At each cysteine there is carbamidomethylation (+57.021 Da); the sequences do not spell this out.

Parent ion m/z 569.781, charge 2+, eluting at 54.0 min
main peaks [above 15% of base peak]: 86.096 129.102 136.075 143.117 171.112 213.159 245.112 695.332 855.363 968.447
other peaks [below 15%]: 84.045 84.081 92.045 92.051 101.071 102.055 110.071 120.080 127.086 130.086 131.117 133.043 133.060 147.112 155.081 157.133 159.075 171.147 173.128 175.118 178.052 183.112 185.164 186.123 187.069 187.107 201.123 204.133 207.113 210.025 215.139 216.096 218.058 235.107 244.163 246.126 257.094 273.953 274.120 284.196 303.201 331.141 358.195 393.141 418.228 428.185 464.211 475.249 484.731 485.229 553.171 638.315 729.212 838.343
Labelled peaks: 147.112 is y1 +K, 204.133 is y2 +G, 303.201 is y3 +V, 418.228 is y4 +D, 475.249 is y5 +G, 638.315 is y6 +Y, 695.332 is y7 +G, 855.363 is y8 +C, 428.185 is y8++, 968.447 is y9 +I, 484.731 is y9++, 171.112 is b2 +AV, 284.196 is b3 +I, 129.102 is y1-H2O, 130.086 is y1-NH3, 186.123 is y2-H2O, 187.107 is y2-NH3, 838.343 is y8-NH3, 143.117 is a2, 185.164 is internal VI-CO, 213.159 is internal VI, 218.058 is internal CG, 246.126 is internal IC-CO, 274.120 is internal IC, 331.141 is internal ICG, 393.141 is internal GYGD, 84.081 is immonium K-NH3, 86.096 is immonium L/I, 133.043 is immonium C(cam), 136.075 is immonium Y, 485.229 is y9++ isotope
Peptide call: AVICGYGDVGK
Posterior probability: 99%
Other contenders: none
Modifications: only the fixed ones; Calculated mass: 1137.5488 Da; Bonds covered: 9 of 10; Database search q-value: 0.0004; Measured neutral mass: 1137.547 Da; Residues the ladder does not order: A1-V2

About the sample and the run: The sample: organism: bacterioplankton community (unclassified bacteria); material: seawater, 0.2-3 µm filter fraction (free-living bacteria); setting: coastal North Sea, 1 m depth, spring phytoplankton bloom; time: sampling day 7; time of day: 9 pm (late); fraction: gel slice 19. The peptides result from digestion with trypsin. Mass spectrometer Q Exactive, fragmentation HCD.